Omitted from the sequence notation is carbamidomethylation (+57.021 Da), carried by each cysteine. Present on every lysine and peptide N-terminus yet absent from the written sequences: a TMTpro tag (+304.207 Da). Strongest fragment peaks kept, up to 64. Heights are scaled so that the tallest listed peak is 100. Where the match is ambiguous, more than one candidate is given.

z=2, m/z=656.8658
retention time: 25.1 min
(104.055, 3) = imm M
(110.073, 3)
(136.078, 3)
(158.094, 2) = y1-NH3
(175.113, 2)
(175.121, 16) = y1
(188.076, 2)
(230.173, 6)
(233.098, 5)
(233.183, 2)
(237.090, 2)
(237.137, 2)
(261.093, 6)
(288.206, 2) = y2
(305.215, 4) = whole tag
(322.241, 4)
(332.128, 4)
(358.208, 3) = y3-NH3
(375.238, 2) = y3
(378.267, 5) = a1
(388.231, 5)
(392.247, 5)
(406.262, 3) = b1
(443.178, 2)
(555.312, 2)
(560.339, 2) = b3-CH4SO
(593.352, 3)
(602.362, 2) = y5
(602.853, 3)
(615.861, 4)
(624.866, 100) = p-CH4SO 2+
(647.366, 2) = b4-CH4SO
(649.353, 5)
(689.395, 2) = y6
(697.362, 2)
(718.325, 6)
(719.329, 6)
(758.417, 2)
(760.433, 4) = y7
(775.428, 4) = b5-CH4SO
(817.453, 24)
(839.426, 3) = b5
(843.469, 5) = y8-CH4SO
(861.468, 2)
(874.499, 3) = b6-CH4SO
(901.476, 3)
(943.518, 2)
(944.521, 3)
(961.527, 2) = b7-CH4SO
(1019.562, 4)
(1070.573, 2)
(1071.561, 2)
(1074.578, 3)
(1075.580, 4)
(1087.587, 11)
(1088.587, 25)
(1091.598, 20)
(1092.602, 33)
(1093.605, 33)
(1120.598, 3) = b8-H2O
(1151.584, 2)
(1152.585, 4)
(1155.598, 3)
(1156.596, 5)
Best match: TM(ox)ASQVSIR
ID confidence: 90%
Mods: oxidation on M2; Chemical formula: C48[13C]7H98N14[15N]2O18S; Calculated monoisotopic mass: 1311.7141 Da; Precursor mass error: +2.2 ppm; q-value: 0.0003; Source protein: Large ribosomal subunit protein mL45 (MRPL45, Q9BRJ2); Species: Homo sapiens; Observed mass: 1311.717 Da

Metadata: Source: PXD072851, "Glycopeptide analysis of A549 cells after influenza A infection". Recorded for this sample: organism: Homo sapiens; influenza A virus; strain: A549; material: cells; fraction: F14. Enzymatic digestion was performed using trypsin. Note that fragmentation was by HCD.